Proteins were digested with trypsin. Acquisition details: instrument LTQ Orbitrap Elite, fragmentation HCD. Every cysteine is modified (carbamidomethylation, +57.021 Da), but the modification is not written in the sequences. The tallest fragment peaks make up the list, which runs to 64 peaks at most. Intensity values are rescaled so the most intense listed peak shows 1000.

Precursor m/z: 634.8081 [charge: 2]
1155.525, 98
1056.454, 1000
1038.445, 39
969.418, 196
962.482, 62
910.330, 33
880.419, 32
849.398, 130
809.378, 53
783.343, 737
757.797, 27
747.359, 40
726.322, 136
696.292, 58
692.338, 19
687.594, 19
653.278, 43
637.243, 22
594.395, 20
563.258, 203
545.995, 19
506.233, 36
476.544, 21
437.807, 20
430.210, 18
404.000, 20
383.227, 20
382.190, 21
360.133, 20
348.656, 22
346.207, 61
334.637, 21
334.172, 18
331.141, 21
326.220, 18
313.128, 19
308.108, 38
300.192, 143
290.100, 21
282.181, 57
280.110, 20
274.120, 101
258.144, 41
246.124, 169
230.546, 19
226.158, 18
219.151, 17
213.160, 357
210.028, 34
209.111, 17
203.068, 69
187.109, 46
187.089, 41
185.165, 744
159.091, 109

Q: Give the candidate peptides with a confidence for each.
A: {"IVSWGYGCAQK": "almost certain"}

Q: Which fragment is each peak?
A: 1056.454 y9, 185.165 a2, 783.343 y7, 213.160 b2, 563.258 y5, 969.418 y8, 246.124 SW-CO internal, 300.192 b3, 726.322 y6, 159.091 Imm-W, 274.120 SW internal, 1155.525 y10, 346.207 y3, 282.181 b3-H2O, 258.144 y2-NH3, 1038.445 y9-H2O, 506.233 y4, 331.141 SWG internal, 360.133 CAQ internal, 313.128 SWG-H2O internal, 430.210 VSWG internal

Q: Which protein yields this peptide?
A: Anionic trypsin (Q29463, Bos taurus), residues 213 to 223; it is shared, with other genes numbering 1.

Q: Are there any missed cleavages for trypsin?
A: Zero missed sites.

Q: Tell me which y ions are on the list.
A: y3, y4, y5, y6, y7, y8, y9 and y10.

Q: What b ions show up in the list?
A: b2 and b3.